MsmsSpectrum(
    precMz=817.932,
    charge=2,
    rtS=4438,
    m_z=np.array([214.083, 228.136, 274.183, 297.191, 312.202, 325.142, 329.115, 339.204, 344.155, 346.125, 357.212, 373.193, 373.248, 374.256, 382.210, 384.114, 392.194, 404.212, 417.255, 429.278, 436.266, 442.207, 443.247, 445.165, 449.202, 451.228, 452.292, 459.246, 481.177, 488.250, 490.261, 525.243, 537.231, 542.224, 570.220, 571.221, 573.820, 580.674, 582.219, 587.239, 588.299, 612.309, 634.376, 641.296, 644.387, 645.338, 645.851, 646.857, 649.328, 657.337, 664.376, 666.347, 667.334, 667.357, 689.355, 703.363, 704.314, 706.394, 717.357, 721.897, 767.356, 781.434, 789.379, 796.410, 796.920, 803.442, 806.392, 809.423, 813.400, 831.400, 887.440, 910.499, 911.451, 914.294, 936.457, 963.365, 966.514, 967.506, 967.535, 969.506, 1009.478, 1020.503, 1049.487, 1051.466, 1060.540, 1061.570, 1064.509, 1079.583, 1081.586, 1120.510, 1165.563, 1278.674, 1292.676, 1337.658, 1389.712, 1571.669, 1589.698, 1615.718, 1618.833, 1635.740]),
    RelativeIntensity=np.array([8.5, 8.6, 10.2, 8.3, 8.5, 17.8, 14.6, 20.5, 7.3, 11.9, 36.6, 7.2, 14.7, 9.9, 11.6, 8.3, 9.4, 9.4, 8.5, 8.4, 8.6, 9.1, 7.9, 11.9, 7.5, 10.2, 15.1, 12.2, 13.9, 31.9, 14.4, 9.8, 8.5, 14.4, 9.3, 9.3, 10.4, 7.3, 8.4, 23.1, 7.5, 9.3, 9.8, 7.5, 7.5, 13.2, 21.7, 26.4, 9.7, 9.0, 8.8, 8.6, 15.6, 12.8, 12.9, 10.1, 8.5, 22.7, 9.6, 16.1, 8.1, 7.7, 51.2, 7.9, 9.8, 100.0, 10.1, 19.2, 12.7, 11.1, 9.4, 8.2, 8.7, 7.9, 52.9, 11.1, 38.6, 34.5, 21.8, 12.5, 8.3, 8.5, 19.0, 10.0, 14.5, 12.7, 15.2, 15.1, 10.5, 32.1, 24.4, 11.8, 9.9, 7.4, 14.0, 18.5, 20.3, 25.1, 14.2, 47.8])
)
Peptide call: IGSVLTQFDNTVGGAR
Estimated probability: 90%
Mods: none
Chemical formula: C70H115N21O24
Calculated monoisotopic mass: 1633.8424 Da
Matched intensity: 18%
Bond coverage: 7 of 15
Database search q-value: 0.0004
Source protein: Exocyst complex component sec8 (sec8, O74562)
Protein positions: 1055-1070
Species: Schizosaccharomyces pombe
Observed mass: 1633.849 Da
Ions assigned: y(9)+ at 936.457 | y(8)+ at 789.379 | b(4)+ at 357.212 | y(11)+ at 1165.563 | b(4)-H2O+ at 339.204 | parent-NH3++ at 809.423 | y(10)+ at 1064.509 | b(5)-H2O+ at 452.292 | b(14)+ at 1389.712 | y(13)++ at 689.355 | y(7)-NH3+ at 657.337

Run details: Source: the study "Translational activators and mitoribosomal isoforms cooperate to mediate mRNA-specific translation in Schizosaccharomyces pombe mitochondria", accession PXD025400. Species of origin: Schizosaccharomyces pombe 927. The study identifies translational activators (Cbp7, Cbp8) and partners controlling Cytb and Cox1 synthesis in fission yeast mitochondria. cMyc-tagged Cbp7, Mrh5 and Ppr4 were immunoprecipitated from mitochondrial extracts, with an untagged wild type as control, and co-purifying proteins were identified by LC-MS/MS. The sample: material: mitochondria; extract: anti-cMyc immunoprecipitate. Proteins were subjected to digestion with trypsin. Instrument used: timsTOF Pro.